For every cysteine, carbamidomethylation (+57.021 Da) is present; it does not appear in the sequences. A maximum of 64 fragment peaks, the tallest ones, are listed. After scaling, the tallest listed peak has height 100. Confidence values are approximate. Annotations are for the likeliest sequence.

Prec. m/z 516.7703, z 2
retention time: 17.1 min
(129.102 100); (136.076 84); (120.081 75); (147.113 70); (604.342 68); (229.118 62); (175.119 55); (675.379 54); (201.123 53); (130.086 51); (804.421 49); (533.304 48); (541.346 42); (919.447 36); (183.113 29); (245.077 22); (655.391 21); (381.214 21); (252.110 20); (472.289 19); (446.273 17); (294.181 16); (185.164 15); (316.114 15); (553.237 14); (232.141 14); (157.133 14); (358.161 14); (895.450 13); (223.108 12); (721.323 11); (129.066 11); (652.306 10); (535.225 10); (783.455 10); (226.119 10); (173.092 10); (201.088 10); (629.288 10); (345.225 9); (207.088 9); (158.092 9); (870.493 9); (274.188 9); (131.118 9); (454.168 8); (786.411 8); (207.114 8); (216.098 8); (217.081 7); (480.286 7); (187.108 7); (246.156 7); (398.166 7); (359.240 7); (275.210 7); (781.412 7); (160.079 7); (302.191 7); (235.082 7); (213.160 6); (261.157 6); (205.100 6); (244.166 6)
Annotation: 175.12 (y1 +R); 246.16 (y2 +A); 359.24 (y3 +L); 446.27 (y4 +S); 533.30 (y5 +S); 604.34 (y6 +A); 675.38 (y7 +A); 804.42 (y8 +E); 919.45 (y9 +D); 229.12 (b2 +LD); 358.16 (b3 +E); 158.09 (y1-NH3); 786.41 (y8-H2O); 201.12 (a2); 316.11 (int(DEA))
Sequence: LDEAASSLAR
Estimated confidence: almost certain, 99%
Modifications: none | Theoretical neutral mass: 1031.5247 Da | Error: +1.3 ppm | Intensity explained: 36% | Bond coverage: 9 of 9 | Measured neutral mass: 1031.526 Da

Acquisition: The protein sample was treated with trypsin for digestion. Data were collected with HCD fragmentation on Q Exactive HF.